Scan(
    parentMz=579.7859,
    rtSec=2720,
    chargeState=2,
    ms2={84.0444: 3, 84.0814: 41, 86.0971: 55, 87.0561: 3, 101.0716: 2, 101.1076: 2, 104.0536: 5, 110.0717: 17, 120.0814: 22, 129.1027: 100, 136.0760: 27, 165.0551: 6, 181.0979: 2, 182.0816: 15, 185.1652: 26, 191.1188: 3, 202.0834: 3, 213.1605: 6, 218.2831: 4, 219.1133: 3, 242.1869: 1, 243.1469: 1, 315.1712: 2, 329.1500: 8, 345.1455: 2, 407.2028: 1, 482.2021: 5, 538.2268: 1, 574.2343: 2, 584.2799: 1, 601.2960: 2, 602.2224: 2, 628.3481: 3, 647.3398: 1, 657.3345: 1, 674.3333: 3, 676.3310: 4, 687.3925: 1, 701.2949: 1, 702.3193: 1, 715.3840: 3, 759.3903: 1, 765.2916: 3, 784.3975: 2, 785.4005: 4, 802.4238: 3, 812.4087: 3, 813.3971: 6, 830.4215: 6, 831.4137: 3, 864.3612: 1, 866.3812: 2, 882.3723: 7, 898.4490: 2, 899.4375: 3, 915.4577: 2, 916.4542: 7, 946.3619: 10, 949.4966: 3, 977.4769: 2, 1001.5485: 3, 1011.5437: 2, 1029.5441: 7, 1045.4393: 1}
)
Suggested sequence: KNKQEMAFY [0.99]
Mods: none | Molecular formula: C52H79N13O15S | Theoretical neutral mass: 1157.5539 Da | Precursor error: +2.9 ppm | Explained intensity: 33% | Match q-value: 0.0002 | Taxon: Homo sapiens | Precursor neutral mass: 1157.557 Da | Residues the ladder does not order: K1-N2, K3-E5
Fragment assignments:
- Imm-E-H2O, 84.0444
- Imm-K-NH3, 84.0814
- Imm-N, 87.0561
- Imm-Q, 101.0716
- a1, 101.1076
- Imm-M, 104.0536
- Imm-F, 120.0814
- Imm-Y, 136.0760
- y1, 182.0816
- b2, 243.1469
- y2, 329.1500
- b7-NH3 2+, 407.2028
- b5, 628.3481
- b6, 759.3903
- a7, 802.4238
- b7-H2O, 812.4087
- b7-NH3, 813.3971
- b7, 830.4215
- a8, 949.4966
- b8, 977.4769

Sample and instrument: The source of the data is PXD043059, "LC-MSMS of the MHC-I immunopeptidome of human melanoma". The specimen is from Homo sapiens. Recorded for this sample: extract: MHC class I immunoprecipitated peptides. The analysis was done without digesting the sample with a protease. Acquired on orbitrap.